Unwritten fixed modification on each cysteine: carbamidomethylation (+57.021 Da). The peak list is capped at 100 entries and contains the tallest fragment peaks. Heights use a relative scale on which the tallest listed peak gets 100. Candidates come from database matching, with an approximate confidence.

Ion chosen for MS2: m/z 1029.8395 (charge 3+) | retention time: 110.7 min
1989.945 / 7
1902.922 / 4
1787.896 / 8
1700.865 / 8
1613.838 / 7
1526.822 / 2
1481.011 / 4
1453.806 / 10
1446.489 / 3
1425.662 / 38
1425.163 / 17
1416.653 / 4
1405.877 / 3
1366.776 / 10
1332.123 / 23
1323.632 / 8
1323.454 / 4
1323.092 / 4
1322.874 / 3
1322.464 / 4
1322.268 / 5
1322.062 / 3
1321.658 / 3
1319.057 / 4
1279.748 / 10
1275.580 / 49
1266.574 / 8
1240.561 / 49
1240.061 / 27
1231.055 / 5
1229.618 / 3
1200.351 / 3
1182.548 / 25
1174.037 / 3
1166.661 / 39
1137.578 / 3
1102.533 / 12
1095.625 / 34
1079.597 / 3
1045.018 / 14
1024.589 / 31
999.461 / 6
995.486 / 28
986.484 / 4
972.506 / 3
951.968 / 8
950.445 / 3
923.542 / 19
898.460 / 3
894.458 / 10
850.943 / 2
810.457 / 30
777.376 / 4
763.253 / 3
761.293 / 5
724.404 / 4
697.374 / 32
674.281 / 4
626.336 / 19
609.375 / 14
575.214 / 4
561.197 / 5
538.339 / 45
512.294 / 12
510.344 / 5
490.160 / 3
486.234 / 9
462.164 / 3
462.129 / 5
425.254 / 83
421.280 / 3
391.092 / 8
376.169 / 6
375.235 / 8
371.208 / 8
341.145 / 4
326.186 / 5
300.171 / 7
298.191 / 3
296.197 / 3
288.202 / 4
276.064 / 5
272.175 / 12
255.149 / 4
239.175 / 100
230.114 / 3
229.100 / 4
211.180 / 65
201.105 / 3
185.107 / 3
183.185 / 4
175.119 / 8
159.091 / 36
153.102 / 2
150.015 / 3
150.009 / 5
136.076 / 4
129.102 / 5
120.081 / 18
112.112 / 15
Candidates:
1. [Delta:H(2)C(2)]-VLWLADCDVSDSSCSSLAATLLANHSLR | 90%
PTMs: an acetaldehyde adduct on the N-terminus | Calculated mass: 3086.4801 Da | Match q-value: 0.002 | Protein match: Ribonuclease inhibitor (RNH1, P13489) | Organism: Homo sapiens | Precursor neutral mass: 3086.497 Da | Residues whose order the peaks leave open: V1-L2
Interpreted peaks: 159.09 immonium W; 175.12 y1; 211.18 a2; 239.18 b2; 272.18 LW-CO internal; 276.06 DC internal; 288.20 y2; 300.17 LW internal; 371.21 WLA internal; 375.24 y3; 391.09 DCD internal; 425.25 b3; 462.13 ADCD internal; 462.16 CDVS internal; 486.23 WLAD internal; 490.16 DCDV internal; 510.34 a4; 512.29 y4; 538.34 b4; 609.38 b5; 626.34 y5; 697.37 y6; 724.40 b6; 810.46 y7; 850.94 y16²⁺; 894.46 y17²⁺; 923.54 y8; 950.45 y26³⁺; 951.97 y18²⁺; 986.48 y19-H2O²⁺; 995.49 y19²⁺; 999.46 b8; 1024.59 y9; 1045.02 y20²⁺; 1095.63 y10; 1102.53 y21²⁺; 1166.66 y11; 1174.04 y22-NH3²⁺; 1182.55 y22²⁺; 1231.06 y23-H2O²⁺; 1240.06 y23²⁺; 1240.56 y23²⁺ 13C; 1266.57 y24-H2O²⁺; 1275.58 y24²⁺; 1279.75 y12; 1332.12 y25²⁺; 1366.78 y13; 1416.65 y26-NH3²⁺; 1425.16 y26²⁺; 1425.66 y26²⁺ 13C; 1453.81 y14; 1613.84 y15; 1700.87 y16; 1787.90 y17; 1902.92 y18

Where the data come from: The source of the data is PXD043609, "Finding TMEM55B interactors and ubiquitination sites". Sample species: Homo sapiens. Experimental condition: strain: U2OS; material: cells; genotype: overexpression of TMEM55B-GFP; extract: GFP immunoprecipitation, gel bands. The peptides come from proteins digested with trypsin. The fragmentation method was HCD, and the measurements were made on Orbitrap Fusion Lumos.